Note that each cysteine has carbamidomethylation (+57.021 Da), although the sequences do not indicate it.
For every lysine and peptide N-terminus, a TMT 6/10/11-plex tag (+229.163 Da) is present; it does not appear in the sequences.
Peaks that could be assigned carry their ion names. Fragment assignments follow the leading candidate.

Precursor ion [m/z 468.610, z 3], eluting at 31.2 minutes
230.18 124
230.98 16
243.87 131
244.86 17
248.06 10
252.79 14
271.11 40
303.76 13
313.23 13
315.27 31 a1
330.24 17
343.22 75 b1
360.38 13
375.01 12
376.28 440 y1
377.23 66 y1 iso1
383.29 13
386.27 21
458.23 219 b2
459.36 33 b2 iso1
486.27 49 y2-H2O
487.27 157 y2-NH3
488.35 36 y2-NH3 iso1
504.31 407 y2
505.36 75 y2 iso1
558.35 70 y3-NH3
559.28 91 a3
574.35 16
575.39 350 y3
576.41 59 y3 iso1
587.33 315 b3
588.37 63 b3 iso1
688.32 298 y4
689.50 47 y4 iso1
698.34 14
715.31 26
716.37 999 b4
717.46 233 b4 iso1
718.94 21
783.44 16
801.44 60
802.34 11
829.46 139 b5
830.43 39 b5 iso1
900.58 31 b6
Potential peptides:
#1 LDEEIAQK, 99%
Modified residues: only the fixed ones; Calculated mass: 1402.8073 Da; Cleavages seen: 7 of 7; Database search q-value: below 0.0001; From protein: Myosin-11 (Myh11, O08638); Protein positions: 1099-1106; Species: Mus musculus; Measured neutral mass: 1402.808 Da

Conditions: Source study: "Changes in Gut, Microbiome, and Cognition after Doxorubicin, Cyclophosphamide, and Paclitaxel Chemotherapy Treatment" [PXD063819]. Taxon: Mus musculus. Digest: trypsin. Which instrument? Orbitrap Eclipse. Fragment tolerance: 0.5 m/z.